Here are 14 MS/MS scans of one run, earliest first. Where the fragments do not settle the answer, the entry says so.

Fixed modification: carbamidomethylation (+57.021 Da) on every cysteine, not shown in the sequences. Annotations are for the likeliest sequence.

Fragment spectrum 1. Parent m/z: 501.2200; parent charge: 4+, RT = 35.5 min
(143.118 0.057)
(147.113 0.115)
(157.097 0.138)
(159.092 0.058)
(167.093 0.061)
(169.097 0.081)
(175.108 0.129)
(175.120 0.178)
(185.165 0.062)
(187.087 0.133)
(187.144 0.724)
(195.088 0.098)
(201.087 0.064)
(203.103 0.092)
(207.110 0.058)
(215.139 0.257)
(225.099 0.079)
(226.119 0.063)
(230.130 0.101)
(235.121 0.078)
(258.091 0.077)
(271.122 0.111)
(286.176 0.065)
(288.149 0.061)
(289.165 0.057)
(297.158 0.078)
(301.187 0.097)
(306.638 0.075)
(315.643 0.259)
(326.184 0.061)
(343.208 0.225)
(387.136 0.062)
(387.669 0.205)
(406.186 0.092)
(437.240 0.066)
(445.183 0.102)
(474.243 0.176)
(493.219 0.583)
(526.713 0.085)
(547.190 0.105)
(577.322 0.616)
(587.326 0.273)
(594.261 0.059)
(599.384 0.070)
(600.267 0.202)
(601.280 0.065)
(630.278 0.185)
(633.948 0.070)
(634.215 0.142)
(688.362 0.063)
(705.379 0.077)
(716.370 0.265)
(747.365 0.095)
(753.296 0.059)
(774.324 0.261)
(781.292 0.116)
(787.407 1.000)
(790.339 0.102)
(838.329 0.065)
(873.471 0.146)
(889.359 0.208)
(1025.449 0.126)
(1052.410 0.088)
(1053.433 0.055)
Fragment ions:
493.219: y4+
774.324: y7+
315.643: y5++
889.359: y8+
387.669: y7++
630.278: y5+
175.120: y1+
175.108: a2+
445.183: y8++
406.186: y3+
203.103: b2+
1052.410: y9+
526.713: y9++
306.638: y5-H2O++
Peptide matches: {"TTMRPQ[+0.9840]SFYDGSHSCAR": "90%", "TTMRPQSFYDGSHSCAR as its M+1 isotope": "10%"}
PTMs: deamidation on Q6

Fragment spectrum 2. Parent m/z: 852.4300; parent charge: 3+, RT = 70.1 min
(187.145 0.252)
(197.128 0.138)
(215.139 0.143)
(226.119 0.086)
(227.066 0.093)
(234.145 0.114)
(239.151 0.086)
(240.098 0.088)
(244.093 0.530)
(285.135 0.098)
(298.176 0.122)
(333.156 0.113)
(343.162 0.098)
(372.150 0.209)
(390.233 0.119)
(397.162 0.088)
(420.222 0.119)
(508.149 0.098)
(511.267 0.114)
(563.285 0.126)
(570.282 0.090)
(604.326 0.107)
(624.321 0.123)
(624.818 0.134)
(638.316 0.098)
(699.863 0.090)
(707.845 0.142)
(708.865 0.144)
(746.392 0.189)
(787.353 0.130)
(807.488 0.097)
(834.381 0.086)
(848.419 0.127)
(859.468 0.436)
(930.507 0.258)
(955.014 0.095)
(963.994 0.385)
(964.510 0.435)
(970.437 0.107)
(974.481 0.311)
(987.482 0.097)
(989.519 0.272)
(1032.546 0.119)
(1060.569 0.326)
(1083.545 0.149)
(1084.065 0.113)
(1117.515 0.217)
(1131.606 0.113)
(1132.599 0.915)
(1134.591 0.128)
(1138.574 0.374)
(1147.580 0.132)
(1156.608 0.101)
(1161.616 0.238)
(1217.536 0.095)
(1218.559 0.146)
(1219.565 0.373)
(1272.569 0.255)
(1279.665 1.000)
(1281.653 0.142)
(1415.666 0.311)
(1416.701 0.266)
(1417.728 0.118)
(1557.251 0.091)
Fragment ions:
1279.665: y11+
1132.599: y10+
244.093: b2+
859.468: y7+
963.994: y16++
1138.574: b9+
1416.701: y12+
930.507: y8+
372.150: b3+
746.392: y6+
1083.545: y18-NH3++
708.865: y12++
1147.580: y19-NH3++
848.419: b14++
511.267: int PLYH
285.135: int HF
638.316: b10++
227.066: b2-NH3+
699.863: y12-H2O++
Peptide matches: {"DQQQKPLYHHFTTAINTENIR as its M+1 isotope": "90%"}
PTMs: none

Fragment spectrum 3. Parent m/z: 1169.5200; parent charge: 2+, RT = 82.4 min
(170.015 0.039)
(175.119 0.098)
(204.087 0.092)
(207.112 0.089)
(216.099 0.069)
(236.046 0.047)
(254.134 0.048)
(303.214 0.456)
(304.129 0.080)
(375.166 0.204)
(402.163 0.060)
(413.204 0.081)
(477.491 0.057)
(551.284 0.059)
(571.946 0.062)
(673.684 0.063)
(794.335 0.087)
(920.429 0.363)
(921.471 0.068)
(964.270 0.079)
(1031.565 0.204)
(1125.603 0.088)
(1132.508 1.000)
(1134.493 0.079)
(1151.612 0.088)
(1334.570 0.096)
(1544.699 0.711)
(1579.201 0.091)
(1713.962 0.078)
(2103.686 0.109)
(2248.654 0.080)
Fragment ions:
1132.508: y9+
1544.699: y13+
303.214: y2+
920.429: y7+
375.166: b4-H2O+
175.119: y1+
1334.570: y11+
207.112: a2+
794.335: b8+
413.204: int DPLS
304.129: b3-H2O+
216.099: int SQ
402.163: int SQAD
Peptide matches: {"SFSASQADPLSDPDQMNEDKR": "90%"}
PTMs: none

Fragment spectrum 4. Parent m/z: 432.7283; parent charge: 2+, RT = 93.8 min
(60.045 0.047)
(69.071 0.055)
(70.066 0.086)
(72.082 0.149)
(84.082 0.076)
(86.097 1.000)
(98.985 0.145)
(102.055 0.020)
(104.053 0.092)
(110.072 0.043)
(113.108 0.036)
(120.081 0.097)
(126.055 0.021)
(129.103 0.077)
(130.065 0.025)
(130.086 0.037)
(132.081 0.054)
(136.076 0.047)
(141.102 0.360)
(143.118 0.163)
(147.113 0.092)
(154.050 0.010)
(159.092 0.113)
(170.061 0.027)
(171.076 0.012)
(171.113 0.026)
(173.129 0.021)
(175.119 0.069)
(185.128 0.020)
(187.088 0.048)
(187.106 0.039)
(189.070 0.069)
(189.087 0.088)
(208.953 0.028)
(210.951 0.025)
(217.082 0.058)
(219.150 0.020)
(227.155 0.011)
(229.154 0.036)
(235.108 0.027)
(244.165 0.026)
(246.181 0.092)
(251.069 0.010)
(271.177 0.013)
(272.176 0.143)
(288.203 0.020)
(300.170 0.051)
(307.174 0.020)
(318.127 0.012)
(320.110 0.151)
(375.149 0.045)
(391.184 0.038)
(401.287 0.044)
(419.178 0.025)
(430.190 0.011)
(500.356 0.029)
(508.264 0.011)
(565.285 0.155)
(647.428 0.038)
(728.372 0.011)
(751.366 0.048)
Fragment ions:
86.097: L/I immonium
565.285: y5+
320.110: int MGM
72.082: V immonium
272.176: a2+
159.092: W immonium
246.181: y2+
147.113: y1+
104.053: M immonium
129.103: y1-H2O+
84.082: K-NH3 immonium
189.070: int MG
300.170: b2+
751.366: y6+
375.149: int WMG
130.086: y1-NH3+
229.154: y2-NH3+
419.178: int MGMV
318.127: int WM
Peptide matches: {"IWMGMVK": "85%", "another sequence or form": "15%"}
PTMs: none

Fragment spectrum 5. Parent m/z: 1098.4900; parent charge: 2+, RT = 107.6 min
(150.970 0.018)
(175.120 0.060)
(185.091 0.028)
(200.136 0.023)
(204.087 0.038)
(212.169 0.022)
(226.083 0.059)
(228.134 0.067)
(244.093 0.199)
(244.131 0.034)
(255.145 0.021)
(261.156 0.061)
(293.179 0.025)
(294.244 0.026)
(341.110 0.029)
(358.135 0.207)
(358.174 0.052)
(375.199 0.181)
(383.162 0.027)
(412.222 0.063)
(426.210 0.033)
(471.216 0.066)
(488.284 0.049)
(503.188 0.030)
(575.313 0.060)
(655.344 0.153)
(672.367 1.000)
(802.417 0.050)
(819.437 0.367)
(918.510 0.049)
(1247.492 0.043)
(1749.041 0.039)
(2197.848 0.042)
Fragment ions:
672.367: y6+
819.437: y7+
358.135: b3+
244.093: b2+
375.199: y3+
655.344: y6-NH3+
228.134: int NL
471.216: b4+
412.222: int PSLN
261.156: y2+
575.313: y5+
226.083: b2-H2O+
358.174: y3-NH3+
802.417: y7-NH3+
918.510: y8+
488.284: y4+
244.131: y2-NH3+
341.110: b3-NH3+
185.091: int PS
Peptide matches: {"NENLDCNSDSQVFPSLNNK as its M+1 isotope": "90%"}
PTMs: only the fixed ones

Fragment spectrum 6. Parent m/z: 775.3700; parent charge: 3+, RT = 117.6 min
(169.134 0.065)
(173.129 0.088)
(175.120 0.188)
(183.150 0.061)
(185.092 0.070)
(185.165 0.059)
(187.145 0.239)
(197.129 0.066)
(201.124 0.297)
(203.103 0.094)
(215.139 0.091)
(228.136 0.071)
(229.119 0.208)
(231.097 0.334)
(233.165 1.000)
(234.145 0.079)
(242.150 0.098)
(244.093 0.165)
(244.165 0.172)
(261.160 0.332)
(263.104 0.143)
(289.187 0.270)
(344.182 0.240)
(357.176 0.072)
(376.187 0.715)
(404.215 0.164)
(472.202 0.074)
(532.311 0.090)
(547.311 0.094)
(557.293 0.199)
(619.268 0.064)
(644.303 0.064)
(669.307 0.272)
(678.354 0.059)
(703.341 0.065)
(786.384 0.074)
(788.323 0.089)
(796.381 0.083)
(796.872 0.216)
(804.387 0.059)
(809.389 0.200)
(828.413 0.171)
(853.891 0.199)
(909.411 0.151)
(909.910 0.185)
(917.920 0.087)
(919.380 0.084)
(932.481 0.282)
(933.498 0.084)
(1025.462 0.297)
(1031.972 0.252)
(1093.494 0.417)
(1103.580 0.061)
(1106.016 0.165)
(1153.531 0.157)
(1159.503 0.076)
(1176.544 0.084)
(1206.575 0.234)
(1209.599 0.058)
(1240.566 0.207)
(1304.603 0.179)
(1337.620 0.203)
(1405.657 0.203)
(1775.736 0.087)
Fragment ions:
233.165: a2+
376.187: b3+
261.160: b2+
201.124: y2-NH3+
932.481: y8+
289.187: y3+
1031.972: y17++
229.119: int DL
1405.657: y12+
853.891: y14++
909.910: y15-NH3++ 13C
1304.603: y11+
244.093: int QD
404.215: y4+
909.411: y15-NH3++
263.104: int FD
242.150: int LQ
532.311: y5+
917.920: y15++
1176.544: y10+
796.381: y13++
472.202: int DLQD
357.176: int DLQ
703.341: y12++
644.303: y11-NH3++
Peptide matches: {"IFDLQDWTQEDERDKDAAK as its M+1 isotope": "90%"}
PTMs: none

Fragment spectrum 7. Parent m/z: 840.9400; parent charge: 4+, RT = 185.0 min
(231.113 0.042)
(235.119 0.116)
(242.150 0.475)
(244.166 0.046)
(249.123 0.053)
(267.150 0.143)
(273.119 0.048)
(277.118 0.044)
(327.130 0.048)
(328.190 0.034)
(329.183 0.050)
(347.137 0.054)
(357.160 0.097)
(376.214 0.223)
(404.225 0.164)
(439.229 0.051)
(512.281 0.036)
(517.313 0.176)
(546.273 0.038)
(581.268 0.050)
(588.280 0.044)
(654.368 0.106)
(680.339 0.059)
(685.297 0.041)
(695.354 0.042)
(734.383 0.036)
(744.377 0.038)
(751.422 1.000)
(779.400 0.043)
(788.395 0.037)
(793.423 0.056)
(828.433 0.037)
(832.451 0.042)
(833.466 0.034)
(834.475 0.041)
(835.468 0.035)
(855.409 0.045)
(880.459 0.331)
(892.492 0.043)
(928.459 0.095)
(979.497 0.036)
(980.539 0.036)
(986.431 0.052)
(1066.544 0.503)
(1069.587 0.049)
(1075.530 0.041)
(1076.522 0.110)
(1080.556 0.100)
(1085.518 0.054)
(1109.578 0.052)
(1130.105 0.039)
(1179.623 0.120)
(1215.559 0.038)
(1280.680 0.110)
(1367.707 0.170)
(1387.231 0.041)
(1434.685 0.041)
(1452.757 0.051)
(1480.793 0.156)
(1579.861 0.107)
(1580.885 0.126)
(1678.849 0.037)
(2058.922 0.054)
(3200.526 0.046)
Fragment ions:
751.422: y6+
1066.544: y8+
242.150: b2+
880.459: y7+
376.214: y6++
517.313: y4+
1367.707: y11+
404.225: y3+
1480.793: y12+
1179.623: y9+
235.119: int PH
1280.680: y10+
1579.861: y13+
654.368: y5+
1080.556: y18++
347.137: int SQM
439.229: b4-H2O+
329.183: b3+
273.119: int SGQ
588.280: b5+
1130.105: y19++
Peptide matches: {"LQSQMSGQQLVEQSHVVLSTLWEPHITQR as its M+1 isotope": "85%", "another sequence or form": "15%"}
PTMs: none

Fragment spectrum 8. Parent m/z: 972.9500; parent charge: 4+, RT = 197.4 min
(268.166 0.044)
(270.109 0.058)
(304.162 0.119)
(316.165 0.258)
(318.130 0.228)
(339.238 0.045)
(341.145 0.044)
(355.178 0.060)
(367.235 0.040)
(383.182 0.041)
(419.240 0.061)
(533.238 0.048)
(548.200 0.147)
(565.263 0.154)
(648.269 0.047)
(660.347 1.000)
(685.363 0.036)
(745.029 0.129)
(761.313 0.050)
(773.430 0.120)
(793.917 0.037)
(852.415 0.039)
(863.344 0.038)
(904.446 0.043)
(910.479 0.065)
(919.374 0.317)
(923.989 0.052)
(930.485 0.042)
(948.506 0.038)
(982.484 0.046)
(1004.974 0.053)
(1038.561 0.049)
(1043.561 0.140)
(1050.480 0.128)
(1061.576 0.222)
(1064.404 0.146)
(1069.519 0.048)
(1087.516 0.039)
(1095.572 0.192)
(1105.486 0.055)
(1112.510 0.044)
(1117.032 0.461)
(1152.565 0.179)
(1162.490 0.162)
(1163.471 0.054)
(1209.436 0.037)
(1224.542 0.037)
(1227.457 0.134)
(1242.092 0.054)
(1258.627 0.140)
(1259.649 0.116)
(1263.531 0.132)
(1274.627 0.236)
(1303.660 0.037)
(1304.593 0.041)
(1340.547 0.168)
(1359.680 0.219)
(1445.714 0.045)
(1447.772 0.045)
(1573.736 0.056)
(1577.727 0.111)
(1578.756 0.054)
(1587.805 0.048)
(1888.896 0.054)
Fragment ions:
660.347: y6+
1117.032: y21++
316.165: int PFA
1274.627: y24++
1359.680: y13+
1095.572: y11+
1152.565: y22++
1340.547: b12+
548.200: int PGDYD
1064.404: b10+
1258.627: y12+
1227.457: b11+
745.029: y21+++
773.430: y7+
304.162: y8+++
910.479: y8+
419.240: y3+
270.109: int PGD
1038.561: y10+
982.484: y18++
341.145: b3-NH3+
268.166: int IPG
793.917: y15++
1209.436: b11-H2O+
Peptide matches: {"DNKDGSCSAEYIPFAPGDYDVNITYGGAHIPGSPFR as its M+1 isotope": "90%"}
PTMs: only the fixed ones

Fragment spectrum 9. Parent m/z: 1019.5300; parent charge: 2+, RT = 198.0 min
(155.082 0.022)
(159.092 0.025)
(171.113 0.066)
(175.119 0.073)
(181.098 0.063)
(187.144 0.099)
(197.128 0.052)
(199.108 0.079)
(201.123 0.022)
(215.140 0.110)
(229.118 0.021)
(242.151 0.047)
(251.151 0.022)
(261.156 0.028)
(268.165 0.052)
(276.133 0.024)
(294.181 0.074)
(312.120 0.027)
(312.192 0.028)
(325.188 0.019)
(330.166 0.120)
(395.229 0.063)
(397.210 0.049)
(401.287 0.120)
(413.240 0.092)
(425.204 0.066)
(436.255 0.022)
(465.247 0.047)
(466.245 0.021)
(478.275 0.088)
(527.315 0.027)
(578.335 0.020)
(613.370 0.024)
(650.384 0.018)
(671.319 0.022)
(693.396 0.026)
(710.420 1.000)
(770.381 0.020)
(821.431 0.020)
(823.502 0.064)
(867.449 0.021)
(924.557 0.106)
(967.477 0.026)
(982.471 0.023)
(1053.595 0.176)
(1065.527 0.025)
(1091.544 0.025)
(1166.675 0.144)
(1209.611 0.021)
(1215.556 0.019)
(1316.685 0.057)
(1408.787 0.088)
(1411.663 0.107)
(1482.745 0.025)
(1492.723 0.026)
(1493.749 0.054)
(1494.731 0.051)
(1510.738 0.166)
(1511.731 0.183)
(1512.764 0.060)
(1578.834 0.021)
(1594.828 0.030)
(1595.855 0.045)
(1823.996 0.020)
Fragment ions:
710.420: y6+
1053.595: y9+
1166.675: y10+
330.166: b3+
401.287: y3+
215.140: b2+
924.557: y8+
187.144: a2+
1408.787: y12+
294.181: int TLP-H2O
175.119: y1+
171.113: int LG
823.502: y7+
197.128: b2-H2O+
242.151: int QL
1594.828: y14+
312.192: int TLP
967.477: b9-NH3+
693.396: y6-NH3+
613.370: y5+
201.123: int LD-CO
229.118: int LD
Peptide matches: {"TLDLGENQLETLPPDLLR as its M+1 isotope": "65%", "TLDLGEN[+0.9840]QLETLPPDLLR": "15%", "TLDLGENQ[+0.9840]LETLPPDLLR": "10%"}

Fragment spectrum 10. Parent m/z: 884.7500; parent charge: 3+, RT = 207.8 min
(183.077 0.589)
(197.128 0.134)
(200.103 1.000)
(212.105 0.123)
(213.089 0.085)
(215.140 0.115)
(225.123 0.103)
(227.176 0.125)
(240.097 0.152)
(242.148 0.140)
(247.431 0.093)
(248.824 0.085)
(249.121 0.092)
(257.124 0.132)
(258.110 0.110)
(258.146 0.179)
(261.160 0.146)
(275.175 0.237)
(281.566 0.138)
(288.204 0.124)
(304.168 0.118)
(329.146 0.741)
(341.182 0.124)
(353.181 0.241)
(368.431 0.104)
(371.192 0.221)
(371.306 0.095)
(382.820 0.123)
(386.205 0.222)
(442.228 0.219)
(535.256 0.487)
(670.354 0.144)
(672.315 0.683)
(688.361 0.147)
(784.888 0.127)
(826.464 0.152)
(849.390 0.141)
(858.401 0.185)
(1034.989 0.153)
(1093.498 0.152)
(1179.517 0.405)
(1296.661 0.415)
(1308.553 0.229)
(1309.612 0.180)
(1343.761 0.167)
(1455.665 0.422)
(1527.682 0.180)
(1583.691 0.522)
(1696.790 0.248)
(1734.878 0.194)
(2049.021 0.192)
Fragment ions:
200.103: b2+
329.146: b3+
672.315: y5+
183.077: b2-NH3+
1583.691: y13+
535.256: y4+
1455.665: y11+
1179.517: y9+
1696.790: y14+
353.181: int QEL-H2O
1308.553: y10+
386.205: y3-H2O+
371.192: int QEL
442.228: b4+
858.401: y6+
258.146: y2-H2O+
240.097: int QE-H2O
242.148: int LQ
258.110: int QE
Peptide matches: {"AQELQQ[+0.9840]TGVLGAFESSFWHMQEK": "45%", "AQELQ[+0.9840]QTGVLGAFESSFWHMQEK": "40%", "AQELQQTGVLGAFESSFWHMQEK as its M+1 isotope": "15%"}

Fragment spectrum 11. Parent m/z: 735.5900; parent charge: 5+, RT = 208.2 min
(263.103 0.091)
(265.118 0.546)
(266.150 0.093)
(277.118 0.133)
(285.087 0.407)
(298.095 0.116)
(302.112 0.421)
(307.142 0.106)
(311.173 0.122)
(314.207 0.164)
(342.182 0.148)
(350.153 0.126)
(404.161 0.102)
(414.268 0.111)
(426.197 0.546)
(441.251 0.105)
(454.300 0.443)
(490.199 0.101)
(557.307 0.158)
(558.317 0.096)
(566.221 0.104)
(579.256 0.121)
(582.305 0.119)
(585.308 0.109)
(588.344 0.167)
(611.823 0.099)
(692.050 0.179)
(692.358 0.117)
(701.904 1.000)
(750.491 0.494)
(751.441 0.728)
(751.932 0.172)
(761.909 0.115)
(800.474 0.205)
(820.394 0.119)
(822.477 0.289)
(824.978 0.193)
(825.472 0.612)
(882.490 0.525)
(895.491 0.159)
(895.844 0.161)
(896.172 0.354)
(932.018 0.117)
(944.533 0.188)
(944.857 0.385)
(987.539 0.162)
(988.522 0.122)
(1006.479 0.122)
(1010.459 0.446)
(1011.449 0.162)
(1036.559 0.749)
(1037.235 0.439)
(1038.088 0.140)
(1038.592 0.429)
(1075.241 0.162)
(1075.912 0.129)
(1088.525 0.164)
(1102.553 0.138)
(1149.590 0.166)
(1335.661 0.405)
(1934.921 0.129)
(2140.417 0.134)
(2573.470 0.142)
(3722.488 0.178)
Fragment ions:
701.904: y13++
1036.559: y27+++
751.441: y14++
265.118: b2+
426.197: int PNVD
882.490: y16++
750.491: y7+
454.300: y4+
824.978: y15++
944.533: y25+++
692.050: y19+++
588.344: y10++
987.539: y26+++
895.491: y24+++
311.173: int PNV
932.018: y17++
566.221: b4+
Peptide matches: {"TYWDFEFPRPFLPNVDFVGGLHCKPAKPLPK as its M+1 isotope": "85%", "TYWDFEFPRPFLPN[+0.9840]VDFVGGLHCKPAKPLPK": "5%"}
PTMs: only the fixed ones

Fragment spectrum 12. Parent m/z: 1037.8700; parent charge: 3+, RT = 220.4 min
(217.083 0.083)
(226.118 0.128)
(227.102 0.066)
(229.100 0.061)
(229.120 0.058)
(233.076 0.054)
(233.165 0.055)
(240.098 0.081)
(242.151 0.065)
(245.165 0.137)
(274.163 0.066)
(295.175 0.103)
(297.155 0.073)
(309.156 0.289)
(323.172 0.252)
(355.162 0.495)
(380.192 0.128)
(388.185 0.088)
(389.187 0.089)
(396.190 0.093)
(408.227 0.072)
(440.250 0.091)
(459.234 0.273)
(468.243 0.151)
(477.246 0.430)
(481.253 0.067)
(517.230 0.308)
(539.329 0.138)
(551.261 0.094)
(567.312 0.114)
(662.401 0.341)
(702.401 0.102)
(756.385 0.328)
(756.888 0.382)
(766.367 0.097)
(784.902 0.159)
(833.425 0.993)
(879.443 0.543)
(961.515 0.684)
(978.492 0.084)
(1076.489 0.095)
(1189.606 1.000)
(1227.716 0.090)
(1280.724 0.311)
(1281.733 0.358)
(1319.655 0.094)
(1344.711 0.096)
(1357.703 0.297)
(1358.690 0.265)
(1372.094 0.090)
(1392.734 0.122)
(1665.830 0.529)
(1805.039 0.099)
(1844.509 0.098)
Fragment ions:
1189.606: y10+
833.425: y16++
961.515: y8+
879.443: b7+
1665.830: y16+
355.162: int QPE
477.246: b4-H2O+
756.888: y14++ 13C
662.401: y5+
756.385: y14++
1357.703: y12+
309.156: int PGPG
323.172: int PGPA
784.902: y15++
468.243: int PEQL
226.118: int QP
567.312: int PEQLV
408.227: b3+
481.253: y8++
227.102: int PE
242.151: int QL
229.100: int PM
233.165: a2+
Peptide matches: {"LFFSQQQPEQLVPGPGPAPMPSDFQVLR as its M+1 isotope": "90%"}
PTMs: none

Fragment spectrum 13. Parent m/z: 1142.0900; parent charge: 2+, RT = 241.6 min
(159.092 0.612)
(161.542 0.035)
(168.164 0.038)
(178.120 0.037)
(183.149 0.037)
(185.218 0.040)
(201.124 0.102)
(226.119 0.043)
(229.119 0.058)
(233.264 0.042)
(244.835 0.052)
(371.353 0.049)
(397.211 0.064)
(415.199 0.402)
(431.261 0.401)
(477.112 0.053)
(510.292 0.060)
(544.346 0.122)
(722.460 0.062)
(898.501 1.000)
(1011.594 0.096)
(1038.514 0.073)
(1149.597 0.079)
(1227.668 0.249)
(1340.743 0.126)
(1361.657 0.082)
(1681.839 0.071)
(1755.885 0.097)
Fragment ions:
898.501: y8+
159.092: W immonium
415.199: b3+
431.261: y4+
1227.668: y11+
1340.743: y12+
544.346: y5+
201.124: a2+
1011.594: y9+
229.119: b2+
226.119: int PQ
Peptide matches: {"DLWLDGNQLSELPQEIGNLK as its M+1 isotope": "70%", "DLWLDGN[+0.9840]QLSELPQEIGNLK": "10%", "DLWLDGNQ[+0.9840]LSELPQEIGNLK": "5%"}

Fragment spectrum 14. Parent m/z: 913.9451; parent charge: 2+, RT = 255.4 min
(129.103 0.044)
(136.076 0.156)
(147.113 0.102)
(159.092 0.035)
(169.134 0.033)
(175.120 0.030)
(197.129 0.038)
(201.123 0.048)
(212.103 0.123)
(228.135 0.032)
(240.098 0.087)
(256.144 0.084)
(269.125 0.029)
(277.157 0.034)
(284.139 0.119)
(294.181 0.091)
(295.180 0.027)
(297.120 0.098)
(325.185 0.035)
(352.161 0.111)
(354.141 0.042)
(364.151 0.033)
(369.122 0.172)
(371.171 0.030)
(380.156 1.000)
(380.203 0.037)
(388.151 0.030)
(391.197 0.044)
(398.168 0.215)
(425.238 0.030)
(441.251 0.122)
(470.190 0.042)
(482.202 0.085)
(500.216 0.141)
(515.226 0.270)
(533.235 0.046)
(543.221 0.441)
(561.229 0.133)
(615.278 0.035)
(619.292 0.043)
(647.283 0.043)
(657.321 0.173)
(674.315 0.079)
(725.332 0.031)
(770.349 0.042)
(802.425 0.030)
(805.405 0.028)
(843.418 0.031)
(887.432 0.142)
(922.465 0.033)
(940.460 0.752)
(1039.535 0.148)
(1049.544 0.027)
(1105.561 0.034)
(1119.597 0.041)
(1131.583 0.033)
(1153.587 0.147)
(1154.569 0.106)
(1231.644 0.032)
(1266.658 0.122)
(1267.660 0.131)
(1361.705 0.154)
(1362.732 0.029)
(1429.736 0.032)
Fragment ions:
380.156: b5-H2O+
940.460: y7+
543.221: b6-H2O+
398.168: b5+
657.321: y5+
136.076: Y immonium
1039.535: y8+
1153.587: y9+
887.432: b9+
500.216: int PWSE
561.229: b6+
1267.660: y10+ 13C
212.103: a3+
441.251: y3+
1266.658: y10+
284.139: int PW
147.113: y1+
297.120: b4+
294.181: y2+
240.098: b3+
256.144: int PW-CO
674.315: b7+
533.235: a6+
129.103: y1-H2O+
391.197: int YLN
647.283: int PWSEF
770.349: b8-H2O+
197.129: int VP
159.092: W immonium
277.157: y2-NH3+
364.151: int SEF
169.134: int VP-CO
1429.736: y11+
228.135: int LN
843.418: y6+
371.171: int PWS
269.125: a4+
Peptide matches: {"[-17.0265]-QGAGTYLNVPWSEFFK": "99%"}
PTMs: cyclisation to pyroglutamate on the N-terminus

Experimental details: Sample: Homo sapiens. Recorded for this sample: material: colon mucosa biopsy (sigmoid); clinical group: ulcerative colitis (non-inflamed tissue); method: nanoLC C18, Q Exactive Plus, positive DDA, label-free. Protease used: trypsin. Fragmentation = HCD.